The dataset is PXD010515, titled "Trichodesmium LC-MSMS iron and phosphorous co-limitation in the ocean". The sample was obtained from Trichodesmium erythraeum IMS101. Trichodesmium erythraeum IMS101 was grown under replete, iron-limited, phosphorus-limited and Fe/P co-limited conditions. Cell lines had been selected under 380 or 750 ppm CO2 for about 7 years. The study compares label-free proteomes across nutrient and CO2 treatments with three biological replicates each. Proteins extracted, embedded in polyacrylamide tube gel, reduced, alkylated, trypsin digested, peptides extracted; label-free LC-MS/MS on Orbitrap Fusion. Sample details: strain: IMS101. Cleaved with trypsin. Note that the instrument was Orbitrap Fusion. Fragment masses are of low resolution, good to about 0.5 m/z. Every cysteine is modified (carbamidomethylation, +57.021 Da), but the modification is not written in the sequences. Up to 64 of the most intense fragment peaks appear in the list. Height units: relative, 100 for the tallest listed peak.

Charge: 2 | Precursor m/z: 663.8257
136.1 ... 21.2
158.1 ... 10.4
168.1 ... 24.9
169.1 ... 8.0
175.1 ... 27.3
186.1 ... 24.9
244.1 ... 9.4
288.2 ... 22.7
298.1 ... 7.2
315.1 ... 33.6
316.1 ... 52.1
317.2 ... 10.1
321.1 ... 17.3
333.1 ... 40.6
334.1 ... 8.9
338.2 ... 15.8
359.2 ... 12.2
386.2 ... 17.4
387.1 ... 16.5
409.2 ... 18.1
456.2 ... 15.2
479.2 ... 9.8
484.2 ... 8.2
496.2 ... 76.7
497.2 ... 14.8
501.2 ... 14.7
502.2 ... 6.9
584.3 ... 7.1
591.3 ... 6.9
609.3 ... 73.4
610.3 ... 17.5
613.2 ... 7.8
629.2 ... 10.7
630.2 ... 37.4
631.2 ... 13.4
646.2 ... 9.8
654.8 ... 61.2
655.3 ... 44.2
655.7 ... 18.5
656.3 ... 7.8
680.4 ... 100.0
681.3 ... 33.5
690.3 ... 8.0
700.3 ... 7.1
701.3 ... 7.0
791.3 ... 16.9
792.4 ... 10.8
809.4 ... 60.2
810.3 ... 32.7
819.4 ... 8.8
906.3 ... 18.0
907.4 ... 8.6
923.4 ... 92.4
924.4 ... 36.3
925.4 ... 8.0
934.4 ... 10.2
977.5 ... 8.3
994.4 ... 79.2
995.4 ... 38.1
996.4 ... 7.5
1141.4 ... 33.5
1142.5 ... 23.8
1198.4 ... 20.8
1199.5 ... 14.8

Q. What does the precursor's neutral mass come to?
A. 1325.637 Da; that is (m/z − 1.00728) times 2.

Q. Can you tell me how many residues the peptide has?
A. Residue count: 12.

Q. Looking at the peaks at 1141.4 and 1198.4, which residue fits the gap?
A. The spacing of 57.0 matches glycine (G), whose residue mass is 57.0.

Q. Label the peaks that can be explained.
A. [(136.1, "imm. Y"), (158.1, "a2 or y1-NH3"), (168.1, "b2-H2O"), (175.1, "y1"), (186.1, "b2"), (315.1, "b3-H2O"), (316.1, "b3-NH3"), (321.1, "y2-NH3"), (333.1, "b3"), (338.2, "y2"), (386.2, "b4-H2O"), (409.2, "y3"), (479.2, "y4-NH3"), (496.2, "y4"), (497.2, "y4 13C"), (501.2, "b5-NH3"), (591.3, "y5-H2O"), (609.3, "y5"), (610.3, "y5 13C"), (629.2, "b6-H2O"), (630.2, "b6-NH3"), (631.2, "b6-NH3 13C"), (654.8, "prec-H2O++"), (680.4, "y6"), (681.3, "y6 13C"), (700.3, "b7-H2O"), (791.3, "y7-H2O"), (792.4, "y7-H2O 13C"), (809.4, "y7"), (810.3, "y7 13C"), (923.4, "y8"), (924.4, "y8 13C"), (977.5, "y9-NH3"), (994.4, "y9"), (995.4, "y9 13C"), (1141.4, "y10"), (1142.5, "y10 13C"), (1198.4, "y11"), (1199.5, "y11 13C")]

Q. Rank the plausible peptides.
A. QGFANEAISAYR (confident)